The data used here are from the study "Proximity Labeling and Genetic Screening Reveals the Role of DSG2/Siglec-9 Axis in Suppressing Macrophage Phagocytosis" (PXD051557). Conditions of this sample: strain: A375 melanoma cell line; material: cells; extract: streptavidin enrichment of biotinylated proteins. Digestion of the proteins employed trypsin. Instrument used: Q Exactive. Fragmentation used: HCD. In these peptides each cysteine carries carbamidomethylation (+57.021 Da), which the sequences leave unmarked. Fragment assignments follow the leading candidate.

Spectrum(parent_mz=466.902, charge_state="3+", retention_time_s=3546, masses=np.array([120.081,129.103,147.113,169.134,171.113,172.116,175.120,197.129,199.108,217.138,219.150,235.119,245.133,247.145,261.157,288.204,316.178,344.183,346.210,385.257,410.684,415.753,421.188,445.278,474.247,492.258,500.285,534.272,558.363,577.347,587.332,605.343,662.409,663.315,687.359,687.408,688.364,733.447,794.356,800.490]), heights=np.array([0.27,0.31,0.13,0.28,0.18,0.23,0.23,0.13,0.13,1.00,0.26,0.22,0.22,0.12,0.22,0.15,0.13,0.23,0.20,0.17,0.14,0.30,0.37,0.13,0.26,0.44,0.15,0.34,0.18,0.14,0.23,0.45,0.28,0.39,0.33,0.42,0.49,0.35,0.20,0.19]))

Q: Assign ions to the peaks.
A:
605.343,b6+
492.258,b5+
663.315,y5+
421.188,y3+
534.272,y4+
129.103,y1-H2O+
474.247,b5-H2O+
587.332,b6-H2O+
235.119,b2+
261.157,y2+
794.356,y6+
577.347,a6+
316.178,b3-H2O+
147.113,y1+

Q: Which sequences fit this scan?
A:
- HPVSALMEICNK (prob. 99%)